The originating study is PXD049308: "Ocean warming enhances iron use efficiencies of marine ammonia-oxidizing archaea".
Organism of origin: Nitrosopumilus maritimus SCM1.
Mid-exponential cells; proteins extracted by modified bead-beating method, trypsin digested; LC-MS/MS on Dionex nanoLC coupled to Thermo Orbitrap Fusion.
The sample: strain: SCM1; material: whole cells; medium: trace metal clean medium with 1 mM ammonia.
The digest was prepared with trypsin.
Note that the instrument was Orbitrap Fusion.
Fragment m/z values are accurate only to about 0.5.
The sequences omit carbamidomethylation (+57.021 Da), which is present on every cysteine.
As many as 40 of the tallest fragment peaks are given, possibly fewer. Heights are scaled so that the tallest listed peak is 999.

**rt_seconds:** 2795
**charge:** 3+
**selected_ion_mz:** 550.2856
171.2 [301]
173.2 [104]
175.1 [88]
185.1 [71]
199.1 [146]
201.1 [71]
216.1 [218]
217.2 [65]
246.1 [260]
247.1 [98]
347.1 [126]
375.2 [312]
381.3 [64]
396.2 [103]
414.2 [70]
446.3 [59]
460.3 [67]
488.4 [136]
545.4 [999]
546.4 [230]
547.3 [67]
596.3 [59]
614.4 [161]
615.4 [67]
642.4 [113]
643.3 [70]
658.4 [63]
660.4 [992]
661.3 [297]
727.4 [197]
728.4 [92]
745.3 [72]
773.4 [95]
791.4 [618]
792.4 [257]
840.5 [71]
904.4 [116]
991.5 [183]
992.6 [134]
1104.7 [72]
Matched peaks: y1 +R = 175.1; y2 +A = 246.1; y3 +E = 375.2; y4 +L = 488.4; y6 +DG = 660.4; y7 +M = 791.4; y8 +L = 904.4; y9 +S = 991.5; b2 +VV = 199.1; b4 +SQ = 414.2; b6 +ML = 658.4; b7 +S = 745.3; y6-H2O = 642.4; y7-H2O = 773.4; b7-H2O = 727.4; b8-H2O = 840.5; a2 = 171.2; y7++ or b4-H2O = 396.2; y5 or b5 = 545.4; y6 isotope = 661.3; b7-H2O isotope = 728.4; y7 isotope = 792.4; y9 isotope = 992.6
Best candidate: VVSQMLSLMDGLEAR
Confidence in the match: confident
Mods: none; Chemical formula: C69H121N19O23S2; Theoretical neutral mass: 1647.8324 Da; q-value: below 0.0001; Source protein: AAA family ATPase, CDC48 subfamily (Nmar_0101, A9A140); Position in protein: 297-311; Organism: Nitrosopumilus maritimus; Observed mass: 1647.835 Da